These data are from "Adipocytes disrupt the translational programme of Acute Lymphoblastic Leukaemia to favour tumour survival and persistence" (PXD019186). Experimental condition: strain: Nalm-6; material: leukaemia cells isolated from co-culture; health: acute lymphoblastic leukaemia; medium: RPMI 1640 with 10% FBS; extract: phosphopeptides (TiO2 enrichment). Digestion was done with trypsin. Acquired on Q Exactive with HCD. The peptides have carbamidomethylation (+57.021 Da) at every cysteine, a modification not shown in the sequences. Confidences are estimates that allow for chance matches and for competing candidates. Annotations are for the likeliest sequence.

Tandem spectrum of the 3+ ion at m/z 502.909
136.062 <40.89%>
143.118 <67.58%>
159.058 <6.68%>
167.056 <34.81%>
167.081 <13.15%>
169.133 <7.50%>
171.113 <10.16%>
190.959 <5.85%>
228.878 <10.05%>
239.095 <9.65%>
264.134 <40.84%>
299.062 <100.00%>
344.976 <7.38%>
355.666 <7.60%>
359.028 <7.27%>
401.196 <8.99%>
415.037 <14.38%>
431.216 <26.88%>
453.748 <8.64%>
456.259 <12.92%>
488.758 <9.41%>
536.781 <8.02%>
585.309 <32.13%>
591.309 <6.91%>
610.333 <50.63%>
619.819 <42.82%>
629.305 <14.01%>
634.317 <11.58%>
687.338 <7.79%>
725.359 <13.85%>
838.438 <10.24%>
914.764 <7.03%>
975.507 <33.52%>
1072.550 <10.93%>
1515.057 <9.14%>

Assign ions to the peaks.
  456.259 y4
  610.333 y6 +GP
  725.359 y7 +D
  838.438 y8 +L
  975.507 y9 +H
  1072.550 y10 +P
  536.781 y10^2
  585.309 y11^2 +P
  171.113 b2 +AV
  619.819 y12-H3PO4^2
  143.118 a2

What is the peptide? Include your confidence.
AVS[+79.9663]PPHLDGPPSPR
Certainty: 0.99

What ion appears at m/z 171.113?
That peak, m/z 171.113, is b2: the first 2 residues (AV), charge 1+.

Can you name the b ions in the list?
b2.